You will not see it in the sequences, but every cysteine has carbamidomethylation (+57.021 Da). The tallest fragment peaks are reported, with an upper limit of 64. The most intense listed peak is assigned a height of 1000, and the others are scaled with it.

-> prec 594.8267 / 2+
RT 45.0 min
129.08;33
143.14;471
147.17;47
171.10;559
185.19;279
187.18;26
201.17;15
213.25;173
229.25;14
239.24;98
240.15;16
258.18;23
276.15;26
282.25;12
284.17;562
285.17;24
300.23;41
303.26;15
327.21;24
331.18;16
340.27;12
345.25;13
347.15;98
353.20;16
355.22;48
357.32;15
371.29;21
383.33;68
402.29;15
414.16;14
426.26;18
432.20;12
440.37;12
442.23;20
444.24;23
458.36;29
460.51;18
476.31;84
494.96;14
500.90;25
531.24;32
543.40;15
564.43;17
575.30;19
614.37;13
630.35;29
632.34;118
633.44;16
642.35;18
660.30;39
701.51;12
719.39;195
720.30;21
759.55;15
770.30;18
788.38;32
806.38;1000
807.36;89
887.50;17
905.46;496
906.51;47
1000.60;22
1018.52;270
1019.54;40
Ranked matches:
1. AVLVSSGVEAEK (near certain)
Molecular formula: C51H89N13O19; Precursor mass error: -0.8 ppm; Bonds covered: 9 of 11; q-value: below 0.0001
Labelled peaks: 147.17 y1 +K | 276.15 y2 +E | 347.15 y3 +A | 476.31 y4 +E | 632.34 y6 +GV | 719.39 y7 +S | 806.38 y8 +S | 905.46 y9 +V | 1018.52 y10 +L | 171.10 b2 +AV | 284.17 b3 +L | 383.33 b4 +V | 129.08 y1-H2O | 258.18 y2-H2O | 458.36 y4-H2O | 788.38 y8-H2O | 444.24 y9-H2O 2+ | 1000.60 y10-H2O | 500.90 y10-H2O 2+ | 143.14 a2 | 355.22 a4 | 633.44 y6 M+1 | 720.30 y7 M+1 | 807.36 y8 M+1 | 906.51 y9 M+1 | 1019.54 y10 M+1

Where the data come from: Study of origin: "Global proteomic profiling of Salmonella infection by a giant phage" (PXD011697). The sample: organism: Salmonella enterica serovar Typhimurium; material: cells; medium: M9CA medium with glucose. Proteins were subjected to digestion with trypsin. The instrument used was Orbitrap Fusion Lumos. Low-resolution MS/MS; allow 0.5 m/z on fragment masses.